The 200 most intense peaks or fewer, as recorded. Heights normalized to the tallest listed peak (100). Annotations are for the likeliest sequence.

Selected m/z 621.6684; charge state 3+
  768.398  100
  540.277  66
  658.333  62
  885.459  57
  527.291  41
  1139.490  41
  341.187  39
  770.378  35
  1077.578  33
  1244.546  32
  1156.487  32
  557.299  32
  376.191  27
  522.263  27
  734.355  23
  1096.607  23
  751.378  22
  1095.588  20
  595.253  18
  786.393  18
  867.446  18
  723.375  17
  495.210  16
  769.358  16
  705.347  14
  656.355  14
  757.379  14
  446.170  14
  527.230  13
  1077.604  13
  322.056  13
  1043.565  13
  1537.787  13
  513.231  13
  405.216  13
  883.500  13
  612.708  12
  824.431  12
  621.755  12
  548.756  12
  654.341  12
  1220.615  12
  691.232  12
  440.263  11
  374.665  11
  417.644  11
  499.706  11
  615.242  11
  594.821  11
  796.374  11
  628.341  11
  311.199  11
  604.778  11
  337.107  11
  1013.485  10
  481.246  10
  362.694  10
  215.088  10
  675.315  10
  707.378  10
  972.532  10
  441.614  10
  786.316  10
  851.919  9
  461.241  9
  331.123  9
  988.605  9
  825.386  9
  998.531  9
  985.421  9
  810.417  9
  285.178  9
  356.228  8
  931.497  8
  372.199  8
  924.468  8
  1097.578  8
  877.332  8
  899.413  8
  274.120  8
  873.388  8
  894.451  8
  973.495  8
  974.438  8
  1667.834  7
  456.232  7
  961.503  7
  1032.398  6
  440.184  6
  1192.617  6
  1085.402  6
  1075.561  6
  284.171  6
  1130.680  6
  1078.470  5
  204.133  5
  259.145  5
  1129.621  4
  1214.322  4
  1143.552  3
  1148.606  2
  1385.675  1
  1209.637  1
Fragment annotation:
284.171,y2
341.187,y3
356.228,b3
376.191,b7-NH3^2
440.263,y4
527.291,y5
540.277,b5-NH3
557.299,b5
594.821,b11-NH3^2
658.333,y6
751.378,b7-NH3
768.398,b7
769.358,y7-NH3
786.393,y7
867.446,y8-H2O
885.459,y8
961.503,b9-NH3
998.531,y9
1077.578,y10-H2O
1077.604,b10
1095.588,y10
1192.617,y11-NH3
1209.637,y11
Peptide candidates:
1. KINSNPNPLVQMSVGHK	firm
Modifications: none; Molecular formula: C80H135N25O24S; Matched intensity: 40%; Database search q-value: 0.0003; Protein: Extended synaptotagmin-2 (Esyt2, Q3TZZ7); Species: Mus musculus

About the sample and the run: Origin (species): Mus musculus. Sample conditions: material: sperm from caudal epididymis; time: 8 weeks old; multiplexed genotypes: Tmem232 knockout and wild type. Protease used: trypsin. Run on timsTOF Pro. These are deconvoluted peaks, so an ion of higher charge, the precursor included, can appear at its 1+ m/z.